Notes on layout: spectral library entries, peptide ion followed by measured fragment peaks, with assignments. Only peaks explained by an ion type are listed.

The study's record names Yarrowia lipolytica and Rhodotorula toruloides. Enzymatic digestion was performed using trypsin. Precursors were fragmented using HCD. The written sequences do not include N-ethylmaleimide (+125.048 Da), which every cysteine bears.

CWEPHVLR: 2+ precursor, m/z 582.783
[110.071, 6] <imm H>
[175.119, 9] <y1>
[288.203, 16] <y2>
[311.195, 23] <y5 2+>
[387.148, 11] <a2>
[387.272, 12] <y3>
[415.142, 11] <b2>
[524.331, 7] <y4>
[544.186, 11] <b3>
[621.382, 100] <y5>
[750.426, 16] <y6>
[778.296, 9] <b5>
[877.367, 7] <b6>
Match probability: 99%

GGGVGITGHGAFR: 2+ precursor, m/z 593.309
[110.070, 14] <imm H>
[300.165, 14] <a5>
[328.162, 16] <b5>
[450.245, 15] <y4>
[458.241, 33] <y9 2+>
[587.304, 18] <y5>
[644.325, 39] <y6>
[745.372, 100] <y7>
[858.453, 15] <y8>
[915.476, 76] <y9>
Match probability: 99%

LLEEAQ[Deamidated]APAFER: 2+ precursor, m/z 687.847
[120.080, 18] <imm F>
[175.117, 25] <y1>
[199.179, 77] <a2>
[227.174, 50] <b2>
[243.133, 21] <internal LE>
[619.317, 100] <y5>
[678.842, 23] <precursor-H2O 2+>
[690.354, 69] <y6>
[819.397, 96] <y7>
[890.435, 83] <y8>
[1019.474, 64] <y9>
[1148.517, 87] <y10>
Match probability: 99%